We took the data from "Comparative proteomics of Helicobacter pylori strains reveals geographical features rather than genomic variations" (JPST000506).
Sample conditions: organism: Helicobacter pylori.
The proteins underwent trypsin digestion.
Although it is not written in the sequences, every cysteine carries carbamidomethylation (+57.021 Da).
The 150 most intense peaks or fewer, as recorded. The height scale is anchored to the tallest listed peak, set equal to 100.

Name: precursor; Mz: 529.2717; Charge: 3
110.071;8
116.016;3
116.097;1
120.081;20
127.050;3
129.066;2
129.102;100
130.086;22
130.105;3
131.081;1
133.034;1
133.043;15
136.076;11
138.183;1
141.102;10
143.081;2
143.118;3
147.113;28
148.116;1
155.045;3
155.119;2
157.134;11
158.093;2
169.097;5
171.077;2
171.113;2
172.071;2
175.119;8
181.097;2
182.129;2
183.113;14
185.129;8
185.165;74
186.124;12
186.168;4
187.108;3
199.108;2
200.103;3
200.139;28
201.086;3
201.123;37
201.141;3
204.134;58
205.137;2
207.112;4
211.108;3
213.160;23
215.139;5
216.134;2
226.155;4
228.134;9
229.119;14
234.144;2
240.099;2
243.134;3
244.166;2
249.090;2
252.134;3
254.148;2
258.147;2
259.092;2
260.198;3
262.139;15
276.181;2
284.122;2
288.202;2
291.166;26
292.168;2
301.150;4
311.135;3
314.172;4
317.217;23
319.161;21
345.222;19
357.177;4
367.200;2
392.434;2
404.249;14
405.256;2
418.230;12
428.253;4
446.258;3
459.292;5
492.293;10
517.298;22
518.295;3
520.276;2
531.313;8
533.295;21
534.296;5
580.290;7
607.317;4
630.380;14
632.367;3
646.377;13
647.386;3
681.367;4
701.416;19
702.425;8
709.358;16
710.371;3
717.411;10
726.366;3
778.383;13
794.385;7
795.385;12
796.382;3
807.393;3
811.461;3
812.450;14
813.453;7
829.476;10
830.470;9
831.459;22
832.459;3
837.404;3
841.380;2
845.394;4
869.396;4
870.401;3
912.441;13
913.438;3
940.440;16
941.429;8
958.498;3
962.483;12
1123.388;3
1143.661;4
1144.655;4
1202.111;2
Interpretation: IVDRN(-nh3)GACAIEISGK - 70%
Observed mass: 1584.793 Da
Peak labels:
129.102 y1-H2O
130.086 y1-NH3
130.105 y1-H2O iso1
133.043 imm C(cam)
147.113 y1
148.116 y1 iso1
185.165 a2
186.124 y2-H2O
186.168 a2 iso1
187.108 y2-NH3
204.134 y2
205.137 y2 iso1
213.160 b2
258.147 y5-H2O^2+
291.166 y3
292.168 y3 iso1
314.172 int. AIE
404.249 y4
405.256 y4 iso1
533.295 y5
534.296 y5 iso1
646.377 y6
647.386 y6 iso1
681.367 a7
709.358 b7
717.411 y7
869.396 b8
870.401 b8 iso1
912.441 a9
913.438 a9 iso1
940.440 b9